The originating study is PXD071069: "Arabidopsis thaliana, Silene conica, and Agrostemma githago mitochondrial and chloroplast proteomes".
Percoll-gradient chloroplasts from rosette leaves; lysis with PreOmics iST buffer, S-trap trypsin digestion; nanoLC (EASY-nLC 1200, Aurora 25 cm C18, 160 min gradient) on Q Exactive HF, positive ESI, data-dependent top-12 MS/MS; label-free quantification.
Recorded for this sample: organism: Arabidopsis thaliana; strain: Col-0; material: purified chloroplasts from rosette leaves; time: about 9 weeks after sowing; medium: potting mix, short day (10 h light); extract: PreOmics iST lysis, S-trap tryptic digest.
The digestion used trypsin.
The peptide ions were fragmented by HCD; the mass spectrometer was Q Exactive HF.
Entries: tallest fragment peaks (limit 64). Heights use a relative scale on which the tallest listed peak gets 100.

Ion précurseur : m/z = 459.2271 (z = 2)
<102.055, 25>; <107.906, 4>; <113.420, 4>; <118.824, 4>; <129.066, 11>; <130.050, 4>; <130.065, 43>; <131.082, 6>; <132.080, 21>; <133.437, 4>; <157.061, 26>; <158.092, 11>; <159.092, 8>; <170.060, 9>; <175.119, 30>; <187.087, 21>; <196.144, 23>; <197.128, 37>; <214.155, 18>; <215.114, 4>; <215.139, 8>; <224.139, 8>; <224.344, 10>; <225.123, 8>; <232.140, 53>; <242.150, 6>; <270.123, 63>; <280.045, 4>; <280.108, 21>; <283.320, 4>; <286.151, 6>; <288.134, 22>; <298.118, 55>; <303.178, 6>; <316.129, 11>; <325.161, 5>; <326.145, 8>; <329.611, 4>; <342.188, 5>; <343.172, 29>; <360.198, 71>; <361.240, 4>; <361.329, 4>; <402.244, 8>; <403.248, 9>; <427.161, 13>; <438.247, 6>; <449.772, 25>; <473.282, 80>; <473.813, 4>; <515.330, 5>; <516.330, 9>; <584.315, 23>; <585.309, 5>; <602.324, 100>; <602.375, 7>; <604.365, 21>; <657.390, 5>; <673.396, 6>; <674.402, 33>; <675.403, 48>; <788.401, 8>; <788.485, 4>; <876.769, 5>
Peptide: EWEIQGR [almost certain]
Elemental formula: C40H60N12O13 | Calculated mass: 916.4403 Da | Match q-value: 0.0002 | Measured neutral mass: 916.440 Da
Fragment annotation:
- 175.119: y(1)
- 232.140: y(2)
- 360.198: y(3)
- 473.282: y(4)
- 602.324: y(5)
- 788.401: y(6)
- 316.129: b(2)
- 158.092: y(1)-NH3
- 215.114: y(2)-NH3
- 342.188: y(3)-H2O
- 343.172: y(3)-NH3
- 584.315: y(5)-H2O
- 298.118: b(2)-H2O
- 427.161: b(3)-H2O
- 102.055: a(1)
- 288.134: a(2)
- 214.155: internal IQ-CO
- 242.150: internal IQ
- 159.092: imm. W